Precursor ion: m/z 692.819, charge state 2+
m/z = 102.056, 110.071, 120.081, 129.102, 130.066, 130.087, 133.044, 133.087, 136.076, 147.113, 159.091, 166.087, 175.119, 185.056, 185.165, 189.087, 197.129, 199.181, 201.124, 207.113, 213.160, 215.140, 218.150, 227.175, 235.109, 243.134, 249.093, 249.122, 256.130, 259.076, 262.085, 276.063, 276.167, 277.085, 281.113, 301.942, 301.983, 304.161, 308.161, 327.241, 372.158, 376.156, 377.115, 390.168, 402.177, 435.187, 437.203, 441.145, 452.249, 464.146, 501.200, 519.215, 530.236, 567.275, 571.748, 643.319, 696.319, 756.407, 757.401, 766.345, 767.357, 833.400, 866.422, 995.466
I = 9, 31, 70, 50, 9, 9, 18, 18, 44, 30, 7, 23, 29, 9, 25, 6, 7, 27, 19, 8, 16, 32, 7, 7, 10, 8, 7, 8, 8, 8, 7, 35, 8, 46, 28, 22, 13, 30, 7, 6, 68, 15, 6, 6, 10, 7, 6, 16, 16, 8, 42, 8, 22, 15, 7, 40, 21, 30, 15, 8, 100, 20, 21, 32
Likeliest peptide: ELM(ox)EVAEDSFAK
Est. probability: 99%
Modifications: oxidation on M3; Formula: C59H93N13O23S; Calculated monoisotopic mass: 1383.6228 Da; Explained intensity: 45%; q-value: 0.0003; Order taken from the database: E1-L2, S9-F10
Marked peaks: y1 (147.113) | y2 (218.150) | y4 (452.249) | y5 (567.275) | y6 (696.319) | y7 (767.357) | y8 (866.422) | y9 (995.466) | y10^2 (571.748) | b2 (243.134) | b3 (390.168) | b4 (519.215) | y1-18 (129.102) | y1-17 (130.087) | y2-17 (201.124) | b3-18 (372.158) | b4-18 (501.200) | a1 (102.056) | a2 (215.140) | internal M(ox)EV (376.156) | imm(F) (120.081)

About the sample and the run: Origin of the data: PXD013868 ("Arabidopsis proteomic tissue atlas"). Sample source (organism): Arabidopsis thaliana. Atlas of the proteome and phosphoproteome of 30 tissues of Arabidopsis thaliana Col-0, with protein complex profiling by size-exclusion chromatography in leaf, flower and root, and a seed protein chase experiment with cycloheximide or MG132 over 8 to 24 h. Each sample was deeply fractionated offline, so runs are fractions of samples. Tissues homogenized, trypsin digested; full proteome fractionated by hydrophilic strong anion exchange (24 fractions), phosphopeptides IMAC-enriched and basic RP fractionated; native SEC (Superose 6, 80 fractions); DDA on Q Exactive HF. Proteolytic enzyme: trypsin. Fragment spectra were generated by HCD and measured on Q Exactive HF.